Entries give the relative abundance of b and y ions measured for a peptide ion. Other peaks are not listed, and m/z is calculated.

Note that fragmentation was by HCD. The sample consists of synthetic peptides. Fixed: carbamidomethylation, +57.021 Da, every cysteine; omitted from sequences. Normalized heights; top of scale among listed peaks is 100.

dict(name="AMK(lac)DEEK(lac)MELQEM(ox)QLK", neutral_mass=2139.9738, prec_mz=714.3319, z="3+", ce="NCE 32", mz=[1165.559,1107.470,1035.476,1034.519,976.429,905.476,812.384,792.392,776.313,664.333,647.271,535.291,518.228,488.718,403.201,388.255,332.670,260.197,203.085,202.104,147.113], rel_int=[22.9,1.2,7.2,35.5,42.8,25.9,2.8,93.0,36.4,53.1,23.5,22.8,17.5,22.1,35.3,20.4,5.3,27.1,5.8,1.1,100.0], assignment=["y9+","b8+","y15++","y8+","b7+","y7+","y12++","y6+","b6+","y5+","b5+","y4+","b4+","b7++","b3+","y3+","y5++","y2+","b2+","b3++","y1+"])

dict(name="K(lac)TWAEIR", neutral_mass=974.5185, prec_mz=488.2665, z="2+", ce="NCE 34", mz=[775.410,674.362,488.283,488.250,417.246,302.171,288.203,175.119], rel_int=[69.7,100.0,33.2,8.9,6.5,11.7,40.5,45.0], assignment=["y6+","y5+","y4+","b3+","y3+","b2+","y2+","y1+"])

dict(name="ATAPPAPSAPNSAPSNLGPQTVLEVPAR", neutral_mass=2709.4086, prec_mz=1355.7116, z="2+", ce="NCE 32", mz=[1947.029,1849.977,1735.934,1648.902,1577.865,1269.669,1234.151,1166.653,1133.559,1109.631,1101.579,974.018,884.520,789.436,783.472,764.394,684.404,571.320,509.272,442.277,438.235,343.209,341.182,246.156,175.119], rel_int=[15.7,3.4,6.4,4.8,26.2,12.8,72.6,31.6,31.2,12.6,21.2,14.7,3.8,6.8,7.5,47.3,41.8,18.1,37.6,21.1,8.1,100.0,2.1,7.5,11.4], assignment=["y19+","y18+","y17+","y16+","y15+","y26++","y25++","y11+","b13+","y10+","y22++","y19++","y8+","y15++","y7+","b9+","y6+","y5+","b6+","y4+","b5+","y3+","b4+","y2+","y1+"])

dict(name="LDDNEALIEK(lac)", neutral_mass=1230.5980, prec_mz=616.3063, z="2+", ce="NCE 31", mz=[1118.521,1003.494,888.467,774.424,658.268,645.382,587.231,574.345,461.261,348.177,344.145,229.118], rel_int=[100.0,33.0,28.5,47.2,13.3,26.9,7.0,49.2,92.6,70.7,16.1,81.0], assignment=["y9+","y8+","y7+","y6+","b6+","y5+","b5+","y4+","y3+","y2+","b3+","b2+"])

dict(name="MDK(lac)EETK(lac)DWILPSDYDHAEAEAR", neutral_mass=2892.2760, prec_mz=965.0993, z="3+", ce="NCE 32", mz=[1887.851,1772.824,1586.745,1533.714,1473.661,1420.630,1381.625,1360.576,1324.112,1307.546,1263.524,1224.053,1176.492,1160.010,1159.532,1121.467,1095.011,1061.465,1044.487,1006.440,998.448,944.429,898.401,886.916,806.324,783.374,737.334,705.276,680.792,654.277,646.315,632.265,588.749,576.233,575.278,561.237,531.236,449.704,447.191,446.236,392.191,375.199,247.075,246.156,188.103,175.119], rel_int=[0.2,0.4,5.1,1.7,14.5,1.1,0.3,69.1,0.5,4.9,9.4,2.1,7.1,3.3,1.8,7.0,5.1,7.9,4.8,2.4,0.6,3.6,11.3,3.0,7.1,14.4,29.8,4.4,100.0,0.2,10.2,9.7,0.3,17.6,6.7,0.7,12.9,0.4,39.9,7.7,3.3,4.8,3.7,23.4,0.6,14.4], assignment=["y16+","y15+","y14+","b11+","y13+","b10+","y22++","y12+","y21++","b9+","y11+","y20++","y10+","b18++","y19++","b8+","y18++","y9+","y17++","b7+","b15++","y16++","y8+","y15++","b6+","y7+","y13++","b5+","y12++","b9++","y6+","y11++","y10++","b4+","y5+","b8++","y9++","y8++","b3+","y4+","y7++","y3+","b2+","y2+","y3++","y1+"])

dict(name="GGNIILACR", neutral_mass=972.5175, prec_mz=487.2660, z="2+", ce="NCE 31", mz=[859.482,799.413,745.439,639.382,632.355,568.345,519.271,455.261,430.245,406.187,342.177,335.150,260.139,229.093,175.119,115.050], rel_int=[5.5,0.6,13.6,0.4,100.0,1.4,79.4,5.2,0.1,35.1,24.4,9.2,1.5,67.7,23.6,14.0], assignment=["y7+","b8+","y6+","b7+","y5+","b6+","y4+","b5+","y7++","y3+","b4+","y2+","y4++","b3+","y1+","b2+"])

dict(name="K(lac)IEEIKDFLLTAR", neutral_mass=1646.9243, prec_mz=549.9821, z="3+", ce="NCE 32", mz=[1205.689,1076.646,1075.567,963.562,928.499,835.467,724.411,720.440,685.377,667.869,603.348,573.372,572.293,538.827,482.285,464.753,460.288,443.250,347.204,314.207,287.190,246.156,230.648,175.119], rel_int=[4.6,13.2,6.8,20.5,17.0,86.1,23.4,24.0,4.7,73.8,2.7,36.5,36.6,24.0,34.6,37.5,100.0,17.7,36.5,50.0,7.5,7.0,1.9,55.0], assignment=["y10+","y9+","b8+","y8+","b7+","y7+","y12++","y6+","b5+","y11++","y10++","y5+","b4+","y9++","y8++","b7++","y4+","b3+","y3+","b2+","y5++","y2+","y4++","y1+"])

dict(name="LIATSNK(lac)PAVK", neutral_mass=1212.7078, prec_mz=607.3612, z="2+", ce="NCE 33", mz=[987.547,916.510,815.462,728.430,414.271,298.213,246.181,227.175,147.113], rel_int=[100.0,38.9,30.4,13.3,81.6,12.1,9.1,43.9,36.4], assignment=["y9+","y8+","y7+","y6+","y4+","b3+","y2+","b2+","y1+"])

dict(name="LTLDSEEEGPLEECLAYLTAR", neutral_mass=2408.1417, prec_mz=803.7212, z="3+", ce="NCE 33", mz=[1442.653,1338.672,1313.611,1225.588,1184.568,1096.546,1071.484,974.431,967.503,917.410,807.472,788.367,694.388,659.325,623.351,530.282,460.288,443.250,347.204,246.156,215.139,175.119], rel_int=[3.6,4.2,5.2,26.7,11.6,45.7,5.1,25.9,50.6,6.5,47.9,7.6,100.0,6.1,81.4,3.0,37.3,8.2,34.0,12.0,16.0,24.1], assignment=["b13+","y11+","b12+","y10+","b11+","y9+","b10+","b9+","y8+","b8+","y7+","b7+","y6+","b6+","y5+","b5+","y4+","b4+","y3+","y2+","b2+","y1+"])

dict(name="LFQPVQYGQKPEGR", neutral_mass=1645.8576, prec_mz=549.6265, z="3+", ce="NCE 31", mz=[1258.654,1161.601,1062.533,934.474,771.411,767.394,714.389,713.398,708.370,693.860,629.831,586.331,585.340,581.304,531.770,467.741,458.236,389.218,386.209,361.183,357.698,293.669,261.160,232.140,229.622,181.095,175.119], rel_int=[5.1,4.4,13.9,30.2,26.9,4.7,8.4,2.2,19.4,0.5,100.0,16.3,0.4,16.5,23.7,13.5,58.0,13.0,8.7,5.7,1.5,1.2,40.5,21.9,4.1,76.7,29.9], assignment=["y11+","y10+","y9+","y8+","y7+","y13++","y6+","b6+","b12++","y12++","y11++","y5+","b5+","y10++","y9++","y8++","y4+","b3+","y7++","y3+","y6++","y5++","b2+","y2+","y4++","y3++","y1+"])

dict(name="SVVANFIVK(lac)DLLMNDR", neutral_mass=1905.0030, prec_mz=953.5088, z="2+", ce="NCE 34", mz=[1620.841,1549.804,1435.761,1288.693,1175.609,1076.541,876.424,761.397,648.313,618.325,535.229,404.189,357.213,290.146,286.176,187.108,175.119], rel_int=[15.3,13.6,20.3,41.5,72.6,49.8,33.1,36.3,18.7,12.4,32.5,12.2,8.3,100.0,35.6,41.0,45.1], assignment=["y13+","y12+","y11+","y10+","y9+","y8+","y7+","y6+","y5+","b6+","y4+","y3+","b4+","y2+","b3+","b2+","y1+"])

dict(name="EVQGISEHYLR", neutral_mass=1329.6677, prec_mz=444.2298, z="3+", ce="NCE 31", mz=[974.505,917.484,804.400,717.368,601.320,588.325,551.786,527.282,487.756,451.266,402.704,294.666,288.203,229.118,175.119], rel_int=[4.8,3.6,43.8,12.7,3.0,44.6,7.2,1.5,50.6,34.2,100.0,38.5,21.8,22.2,60.4], assignment=["y8+","y7+","y6+","y5+","y10++","y4+","y9++","b5+","y8++","y3+","y6++","y4++","y2+","b2+","y1+"])

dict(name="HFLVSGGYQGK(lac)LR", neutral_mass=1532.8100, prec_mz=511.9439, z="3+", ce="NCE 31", mz=[1037.537,861.425,836.462,698.362,680.356,673.399,641.341,545.341,519.272,497.287,488.319,418.735,398.219,288.203,285.135,273.174,249.147,244.663,175.119], rel_int=[1.2,14.3,1.8,47.6,6.8,48.3,11.9,100.0,3.1,13.5,18.1,0.9,13.2,23.9,26.5,7.5,9.3,1.5,71.0], assignment=["y9+","b8+","y6+","b7+","b12++","y5+","b6+","y4+","y9++","b4+","y3+","y6++","b3+","y2+","b2+","y4++","b4++","y3++","y1+"])